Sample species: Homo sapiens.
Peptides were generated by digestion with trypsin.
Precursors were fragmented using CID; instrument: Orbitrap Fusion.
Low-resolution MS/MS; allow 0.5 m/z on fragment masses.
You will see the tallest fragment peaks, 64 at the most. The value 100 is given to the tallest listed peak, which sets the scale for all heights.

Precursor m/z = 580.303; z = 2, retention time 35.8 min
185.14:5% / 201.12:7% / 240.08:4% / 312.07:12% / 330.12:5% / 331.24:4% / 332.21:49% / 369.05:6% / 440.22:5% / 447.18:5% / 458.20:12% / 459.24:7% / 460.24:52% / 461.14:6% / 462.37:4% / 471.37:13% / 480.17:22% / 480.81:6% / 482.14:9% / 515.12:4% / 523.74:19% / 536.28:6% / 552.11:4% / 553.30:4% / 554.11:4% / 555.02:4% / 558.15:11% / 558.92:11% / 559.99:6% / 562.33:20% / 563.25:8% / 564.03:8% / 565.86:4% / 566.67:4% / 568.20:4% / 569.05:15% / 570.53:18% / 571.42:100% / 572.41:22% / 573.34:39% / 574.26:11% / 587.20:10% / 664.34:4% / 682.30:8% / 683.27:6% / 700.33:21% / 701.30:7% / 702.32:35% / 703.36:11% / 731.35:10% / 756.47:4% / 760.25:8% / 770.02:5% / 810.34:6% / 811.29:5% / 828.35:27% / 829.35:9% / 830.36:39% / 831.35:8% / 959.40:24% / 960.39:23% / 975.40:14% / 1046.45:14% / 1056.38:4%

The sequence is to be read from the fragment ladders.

The 2+ precursor ion, m/z 580.303, has neutral mass 1158.591 Da.

y ladder, starting at 19.018 for water plus a proton, read from the C-terminus:
y ion 185.14: +166.12 = a gap, not read here
y ion 332.21: +147.07 = F
y ion 460.24: +128.03 = K/Q
y ion 573.34: +113.10 = L/I
y ion 702.32: +128.98 = E
y ion 830.36: +128.04 = K/Q
y ion 959.40: +129.04 = E
y ion 1046.45: +87.05 = S
Subtract the last y ion from the whole peptide (MH+): 113.15 = L/I

b series from the N-terminal end, starting value H+ (1.007):
b2 201.12: +200.11 = a gap that may be A + E, or L/I + S, or T + V (this step gives no order)
b3 330.12: +129.00 = E
b4 458.20: +128.08 = K/Q
b5 587.20: +129.00 = E
b6 700.33: +113.13 = L/I
b7 828.35: +128.02 = K/Q
b8 975.40: +147.05 = F
End of the b ladder to MH+ - H2O: 166.19 = a gap, not read here

Partial sequence: LSE(K/Q)EL(K/Q)F<166.12>. L stands for leucine or isoleucine, which have the same mass.

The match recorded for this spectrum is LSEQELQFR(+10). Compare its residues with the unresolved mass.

R(+10) weighs 166.109, for the gap of 166.12.
Whole peptide: calculated 1158.591 Da, measured 1158.591.

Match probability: 99%
Explained peaks:
| m/z | ion |
|---|---|
| 185.14 | y1 |
| 332.21 | y2 |
| 460.24 | y3 |
| 573.34 | y4 |
| 702.32 | y5 |
| 830.36 | y6 |
| 959.40 | y7 |
| 480.17 | y7(2+) |
| 1046.45 | y8 |
| 523.74 | y8(2+) |
| 201.12 | b2 |
| 330.12 | b3 |
| 458.20 | b4 |
| 587.20 | b5 |
| 700.33 | b6 |
| 828.35 | b7 |
| 975.40 | b8 |
| 471.37 | y7-H2O(2+) |
| 312.07 | b3-H2O |
| 440.22 | b4-H2O |
| 682.30 | b6-H2O |
| 810.34 | b7-H2O |
| 571.42 | parent-H2O(2+) |
| 461.14 | y3 iso1 |
| 574.26 | y4 iso1 |
| 701.30 | b6 iso1 |
| 703.36 | y5 iso1 |
| 829.35 | b7 iso1 |
| 831.35 | y6 iso1 |